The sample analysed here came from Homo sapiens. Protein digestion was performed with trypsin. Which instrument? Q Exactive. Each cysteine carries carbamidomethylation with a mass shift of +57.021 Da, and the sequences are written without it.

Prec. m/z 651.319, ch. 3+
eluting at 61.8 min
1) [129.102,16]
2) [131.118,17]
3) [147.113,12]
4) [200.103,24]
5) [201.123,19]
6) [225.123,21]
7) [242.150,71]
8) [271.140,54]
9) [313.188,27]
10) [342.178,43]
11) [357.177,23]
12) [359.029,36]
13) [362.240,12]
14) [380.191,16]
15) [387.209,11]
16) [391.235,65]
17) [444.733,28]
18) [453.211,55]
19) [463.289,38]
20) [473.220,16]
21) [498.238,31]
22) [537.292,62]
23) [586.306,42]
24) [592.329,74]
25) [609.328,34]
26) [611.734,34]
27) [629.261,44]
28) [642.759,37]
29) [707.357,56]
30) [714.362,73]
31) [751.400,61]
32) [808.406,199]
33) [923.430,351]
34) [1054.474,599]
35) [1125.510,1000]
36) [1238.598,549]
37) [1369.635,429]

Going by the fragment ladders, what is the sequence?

The precursor has m/z 651.319 and charge 3+, which gives a neutral mass of 1950.935 Da.

The y series is read from the C-terminus and starts from water plus a proton (19.018):
y1 147.113: +128.095 = K
y3 362.240: +215.127 = a gap that may be K + S (this step gives no order)
y4 463.289: +101.049 = T
y5 592.329: +129.040 = E
y6 707.357: +115.028 = D
y7 808.406: +101.049 = T
y8 923.430: +115.024 = D
y9 1054.474: +131.044 = M
y10 1125.510: +71.036 = A
y11 1238.598: +113.088 = L/I
y12 1369.635: +131.037 = M
Spacing between the final y ion and MH+: 582.31 = a stretch of undetermined residues

b ions read from the N-terminal end; the starting point is a proton (1.007):
b2 242.150: +241.143 = a gap that may be L/I + Q (this step gives no order)
b3 313.188: +71.038 = A
b? 714.362: +401.174 = a stretch of undetermined residues

The complement of y 1369.635 lies 270.13 from b 313.188: a gap that may be N + R (this step gives no order)

What the steps support is [241.143 Da]A[270.13 Da]MLAMDTDET[215.127 Da]K; they leave the rest open. Each L may be isoleucine.

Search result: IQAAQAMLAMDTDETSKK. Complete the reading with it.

- IQ: calculated 241.143, observed 241.143
- AQA: calculated 270.133, observed 270.13
- SK: calculated 215.127, observed 215.127
Whole peptide: calculated 1950.939 Da, measured 1950.935.

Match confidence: confident
Annotation:
129.10: y1-H2O
147.11: y1
200.10: int QA
225.12: b2-NH3
242.15: b2
271.14: int QAA
313.19: b3
342.18: int AAQA
362.24: y3
387.21: int AMLA
453.21: y8-H2O++
463.29: y4
592.33: y5
707.36: y6
714.36: b7
808.41: y7
923.43: y8
1054.47: y9
1125.51: y10
1238.60: y11
1369.64: y12